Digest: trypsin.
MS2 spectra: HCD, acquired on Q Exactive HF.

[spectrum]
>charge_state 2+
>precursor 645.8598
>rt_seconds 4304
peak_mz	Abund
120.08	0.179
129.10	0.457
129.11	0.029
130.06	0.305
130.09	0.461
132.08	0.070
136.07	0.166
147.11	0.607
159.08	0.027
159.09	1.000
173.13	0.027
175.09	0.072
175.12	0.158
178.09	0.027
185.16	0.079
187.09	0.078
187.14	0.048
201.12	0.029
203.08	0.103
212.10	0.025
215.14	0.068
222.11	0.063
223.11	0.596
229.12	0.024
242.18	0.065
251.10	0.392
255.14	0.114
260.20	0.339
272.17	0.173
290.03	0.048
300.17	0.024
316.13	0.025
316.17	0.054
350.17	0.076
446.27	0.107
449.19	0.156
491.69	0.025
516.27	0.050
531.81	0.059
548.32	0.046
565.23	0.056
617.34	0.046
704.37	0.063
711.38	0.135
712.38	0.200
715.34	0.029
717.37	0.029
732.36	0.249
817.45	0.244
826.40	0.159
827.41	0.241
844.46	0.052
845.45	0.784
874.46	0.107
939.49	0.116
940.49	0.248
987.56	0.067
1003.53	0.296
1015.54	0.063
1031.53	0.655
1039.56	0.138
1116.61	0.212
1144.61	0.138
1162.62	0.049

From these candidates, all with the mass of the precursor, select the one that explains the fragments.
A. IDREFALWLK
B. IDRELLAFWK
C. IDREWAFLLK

A fits best.

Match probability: 0.98
Fragment annotation:
- 120.08: immonium F
- 129.10: y1-18
- 129.11: immonium R
- 130.09: y1-17
- 147.11: y1
- 159.09: immonium W
- 201.12: a2
- 229.12: b2
- 242.18: y2-18
- 260.20: y2
- 300.17: internal LW
- 446.27: y3
- 516.27: b8(2+)
- 531.81: y8(2+)
- 704.37: a6
- 715.34: b6-17
- 732.36: b6
- 817.45: a7
- 845.45: b7
- 1003.53: a8
- 1031.53: b8
- 1116.61: a9
- 1144.61: b9
Probable second peptide in the scan: SYVIDYYLPR (2+, m/z 644.83): y1 175.12, b2 251.10, y2 272.17, b3 350.17, y4 548.32, y5 711.38, y6 826.40, y7 939.49